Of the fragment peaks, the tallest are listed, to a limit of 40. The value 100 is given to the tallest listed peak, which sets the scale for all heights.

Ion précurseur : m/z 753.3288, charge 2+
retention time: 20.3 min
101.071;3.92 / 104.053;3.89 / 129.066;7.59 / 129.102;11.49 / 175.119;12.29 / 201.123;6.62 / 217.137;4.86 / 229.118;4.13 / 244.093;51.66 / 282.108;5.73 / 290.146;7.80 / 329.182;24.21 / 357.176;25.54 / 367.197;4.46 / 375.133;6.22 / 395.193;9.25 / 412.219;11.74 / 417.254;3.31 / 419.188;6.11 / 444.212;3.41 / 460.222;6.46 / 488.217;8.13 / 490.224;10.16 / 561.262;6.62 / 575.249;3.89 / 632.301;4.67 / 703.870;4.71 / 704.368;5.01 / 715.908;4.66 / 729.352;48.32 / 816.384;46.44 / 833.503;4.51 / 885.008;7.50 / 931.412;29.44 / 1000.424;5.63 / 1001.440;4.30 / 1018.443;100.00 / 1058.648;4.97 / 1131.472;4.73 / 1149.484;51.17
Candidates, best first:
  GADLMSDSPAAAEDR [99%]
Modifications: none
Molecular formula: C59H96N18O26S
Mass error: -2.2 ppm
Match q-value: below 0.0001
From protein: Aspartate--tRNA(Asp/Asn) ligase (aspS, B2UKU7)
Peak annotations:
  175.12 y_1
  290.15 y_2
  419.19 y_3
  490.22 y_4
  561.26 y_5
  632.30 y_6
  729.35 y_7
  816.38 y_8
  931.41 y_9
  1018.44 y_10
  1149.48 y_11
  129.07 b_2
  244.09 b_3
  357.18 b_4
  488.22 b_5
  575.25 b_6
  1000.42 y_10-H2O
  1131.47 y_11-H2O
  101.07 a_2
  329.18 a_4
  460.22 a_5
  201.12 int DL-CO
  229.12 int DL
  104.05 imm M

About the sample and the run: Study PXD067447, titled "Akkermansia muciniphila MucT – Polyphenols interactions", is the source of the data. The sample material stems from Akkermansia muciniphila ATCC BAA-835. Digestion of the proteins employed trypsin. Tandem mass spectra were obtained on Orbitrap Exploris 480 by means of HCD fragmentation.